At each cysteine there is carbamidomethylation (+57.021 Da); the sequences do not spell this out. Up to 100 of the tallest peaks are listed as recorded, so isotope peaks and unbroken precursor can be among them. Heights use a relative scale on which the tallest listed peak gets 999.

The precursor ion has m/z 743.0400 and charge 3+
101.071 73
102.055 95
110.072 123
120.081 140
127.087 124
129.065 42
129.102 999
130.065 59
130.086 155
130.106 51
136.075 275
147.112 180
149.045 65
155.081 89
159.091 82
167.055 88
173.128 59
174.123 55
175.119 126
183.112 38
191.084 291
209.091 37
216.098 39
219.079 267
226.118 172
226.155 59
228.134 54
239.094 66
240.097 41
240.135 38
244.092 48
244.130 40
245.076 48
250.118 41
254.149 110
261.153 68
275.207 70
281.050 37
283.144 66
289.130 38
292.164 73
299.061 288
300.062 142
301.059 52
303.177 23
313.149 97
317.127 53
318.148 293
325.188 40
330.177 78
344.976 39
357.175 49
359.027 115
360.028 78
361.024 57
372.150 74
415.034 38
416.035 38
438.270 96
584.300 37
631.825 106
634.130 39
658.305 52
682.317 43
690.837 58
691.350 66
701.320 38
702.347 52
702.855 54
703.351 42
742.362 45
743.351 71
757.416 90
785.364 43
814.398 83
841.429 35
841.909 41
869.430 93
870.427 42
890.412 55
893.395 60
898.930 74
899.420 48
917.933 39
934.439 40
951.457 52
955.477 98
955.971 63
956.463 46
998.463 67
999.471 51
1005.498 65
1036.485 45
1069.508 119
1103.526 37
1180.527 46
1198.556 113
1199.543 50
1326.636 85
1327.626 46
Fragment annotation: 101.07 (imm(Q)); 102.06 (imm(E)); 129.10 (y1-H2O); 130.09 (y1-NH3); 130.11 (y1-H2O+i); 136.08 (imm(Y)); 147.11 (y1); 155.08 (b2-CH4SO); 191.08 (a2); 219.08 (b2); 254.15 (b3-CH4SO); 275.21 (y2); 318.15 (b3); 357.18 (internal LNE); 372.15 (internal NEQ); 438.27 (y3); 841.91 (y15^2); 869.43 (y8); 870.43 (y8+i); 890.41 (y16-NH3^2); 898.93 (y16^2); 955.48 (y17^2); 955.97 (y17^2+i); 998.46 (y9); 999.47 (y9+i); 1069.51 (y10); 1180.53 (y11-H2O); 1198.56 (y11); 1326.64 (y12)
Sequences that fit:
1) M(ox)AVLNEQVKEAEGSSAEYKK [good, 90%]
Mods: oxidation on M1; Backbone bonds with an ion: 12 of 19; Protein match: Nuclear autoantigenic sperm protein (NASP, P49321); Organism: Homo sapiens; Observed mass: 2226.098 Da; Order not fixed by the main ion series: M1-A2, E6-V8, G13-E17

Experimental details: Sample from Homo sapiens. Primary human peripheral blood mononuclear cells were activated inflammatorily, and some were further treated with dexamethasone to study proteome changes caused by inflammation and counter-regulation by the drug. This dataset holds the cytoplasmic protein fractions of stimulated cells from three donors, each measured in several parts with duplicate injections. Sample conditions: material: peripheral blood mononuclear cells; treatment: inflammatory stimulation; extract: cytoplasmic protein fraction; method: Q Exactive, shotgun LC-MS/MS. Digestion enzyme: trypsin. Ion dissociation was performed by HCD.